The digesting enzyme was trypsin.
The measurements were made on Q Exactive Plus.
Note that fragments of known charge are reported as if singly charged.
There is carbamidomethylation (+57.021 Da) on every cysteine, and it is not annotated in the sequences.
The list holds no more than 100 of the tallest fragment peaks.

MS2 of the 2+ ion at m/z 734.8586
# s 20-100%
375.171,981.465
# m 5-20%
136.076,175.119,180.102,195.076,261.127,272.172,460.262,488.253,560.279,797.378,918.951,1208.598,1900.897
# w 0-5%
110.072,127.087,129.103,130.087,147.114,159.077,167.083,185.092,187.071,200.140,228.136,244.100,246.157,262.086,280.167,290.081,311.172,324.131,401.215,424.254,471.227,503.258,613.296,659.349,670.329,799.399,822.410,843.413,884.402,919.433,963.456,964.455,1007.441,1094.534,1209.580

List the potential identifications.
* LM[+15.9949]NLPSPSPDEPR, 99%

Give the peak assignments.
y9 981.465
b3 375.171
b2 261.127
y2 272.172
y7 797.378
a4 460.262
b4 488.253
y11 1208.598
y1 175.119
y8 884.402
int. PS 185.092
b3-CH4SO 311.172
y3 401.215
y5 613.296
int. NL-CO 200.140
b4-CH4SO 424.254
int. NL 228.136
int. PS-H2O 167.083
y9-H2O iso1 964.455
y9-H2O 963.456
int. M[+15.9949]N 262.086
b4-NH3 471.227

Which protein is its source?
Acetyl-coenzyme A carboxylase carboxyl transferase subunit beta (accD, A0A7H8UEW0), residues 277 to 289.